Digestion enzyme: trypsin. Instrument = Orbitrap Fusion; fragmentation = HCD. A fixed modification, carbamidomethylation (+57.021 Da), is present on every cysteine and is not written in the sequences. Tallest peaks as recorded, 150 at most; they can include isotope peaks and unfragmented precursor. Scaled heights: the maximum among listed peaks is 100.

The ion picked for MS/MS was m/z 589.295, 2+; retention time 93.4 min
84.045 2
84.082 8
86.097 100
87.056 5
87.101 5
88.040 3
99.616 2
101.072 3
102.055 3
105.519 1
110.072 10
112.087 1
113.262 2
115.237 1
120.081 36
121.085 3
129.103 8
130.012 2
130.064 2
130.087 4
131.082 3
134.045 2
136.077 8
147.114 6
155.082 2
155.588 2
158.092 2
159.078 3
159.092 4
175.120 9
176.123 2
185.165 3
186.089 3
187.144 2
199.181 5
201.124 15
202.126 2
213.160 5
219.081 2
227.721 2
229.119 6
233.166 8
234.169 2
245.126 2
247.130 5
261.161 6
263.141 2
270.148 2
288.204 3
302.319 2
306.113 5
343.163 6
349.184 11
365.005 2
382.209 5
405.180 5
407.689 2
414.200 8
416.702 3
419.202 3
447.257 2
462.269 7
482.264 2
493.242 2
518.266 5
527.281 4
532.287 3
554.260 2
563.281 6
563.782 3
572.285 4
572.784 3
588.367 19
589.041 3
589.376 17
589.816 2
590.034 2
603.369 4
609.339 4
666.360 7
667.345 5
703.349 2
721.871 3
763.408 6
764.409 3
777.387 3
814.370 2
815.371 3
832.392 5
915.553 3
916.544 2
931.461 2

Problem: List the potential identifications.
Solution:
  DLNALSAM(+15.99)VLD | 99%

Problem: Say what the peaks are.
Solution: 86.097 immonium L/I, 87.056 immonium N, 87.101 immonium L/I isotope, 88.040 a1, 134.045 y1, 201.124 a2, 202.126 a2 isotope, 229.119 b2, 247.130 y2, 306.113 internal SAM(+15.99), 343.163 b3, 405.180 internal SAM(+15.99)V, 414.200 b4, 527.281 b5, 667.345 b7-H2O, 815.371 b8-NH3, 832.392 b8, 931.461 b9

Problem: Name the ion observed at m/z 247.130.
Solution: The signal at m/z 247.130 is annotated y2: the last 2 residues (LD), charge 1+.

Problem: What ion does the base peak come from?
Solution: You are looking at immonium L/I at m/z 86.097, which corresponds to the immonium ion of leucine or isoleucine.

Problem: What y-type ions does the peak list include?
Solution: y1 and y2.